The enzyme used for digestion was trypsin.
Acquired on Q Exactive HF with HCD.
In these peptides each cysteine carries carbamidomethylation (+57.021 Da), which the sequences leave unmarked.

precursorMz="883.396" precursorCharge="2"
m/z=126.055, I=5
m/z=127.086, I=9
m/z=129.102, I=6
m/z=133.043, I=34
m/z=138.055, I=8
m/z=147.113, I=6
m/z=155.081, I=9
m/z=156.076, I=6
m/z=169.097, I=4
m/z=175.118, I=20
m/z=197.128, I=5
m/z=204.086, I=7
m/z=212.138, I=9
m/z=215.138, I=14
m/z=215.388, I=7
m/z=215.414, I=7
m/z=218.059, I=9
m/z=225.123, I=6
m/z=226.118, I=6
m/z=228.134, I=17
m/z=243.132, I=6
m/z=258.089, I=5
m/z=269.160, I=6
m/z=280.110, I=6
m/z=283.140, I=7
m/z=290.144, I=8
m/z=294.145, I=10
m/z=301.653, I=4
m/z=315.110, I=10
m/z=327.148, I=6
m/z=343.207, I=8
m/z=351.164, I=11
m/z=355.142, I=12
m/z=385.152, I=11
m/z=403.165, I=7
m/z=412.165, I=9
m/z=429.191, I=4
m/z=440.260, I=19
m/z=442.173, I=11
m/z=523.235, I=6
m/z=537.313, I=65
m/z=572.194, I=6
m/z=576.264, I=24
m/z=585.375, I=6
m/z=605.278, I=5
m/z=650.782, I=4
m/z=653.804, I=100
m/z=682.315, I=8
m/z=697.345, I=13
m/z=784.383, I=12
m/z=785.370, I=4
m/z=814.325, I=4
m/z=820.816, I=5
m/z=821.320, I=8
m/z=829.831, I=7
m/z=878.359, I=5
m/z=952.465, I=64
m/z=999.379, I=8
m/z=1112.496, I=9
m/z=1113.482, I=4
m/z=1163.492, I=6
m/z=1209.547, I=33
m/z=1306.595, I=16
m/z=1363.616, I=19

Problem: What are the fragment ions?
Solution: y1 (175.118), y3 (343.207), y4 (440.260), y5 (537.313), y6 (697.345), y7 (784.383), y9 (952.465), y10 (1112.496), y11 (1209.547), y11(2+) (605.278), y12 (1306.595), y12(2+) (653.804), y13 (1363.616), y13(2+) (682.315), b2 (243.132), b3 (403.165), b7 (814.325), b2-H2O (225.123), b3-H2O (385.152), b4-H2O (442.173), a2 (215.138), int(GP-CO) (127.086), int(GP) (155.081), int(PA) (169.097), int(CG) (218.059), int(PC) (258.089), int(CGP) (315.110), int(PPC) (355.142), int(CGPP) (412.165), int(PPCPA) (523.235), immonium C(cam) (133.043)

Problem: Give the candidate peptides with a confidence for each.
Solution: ELCGPPCPASCPPPAR (secure, 99%)

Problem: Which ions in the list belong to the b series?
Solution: b2, b3 and b7.

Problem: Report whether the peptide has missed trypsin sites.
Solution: Count: 0.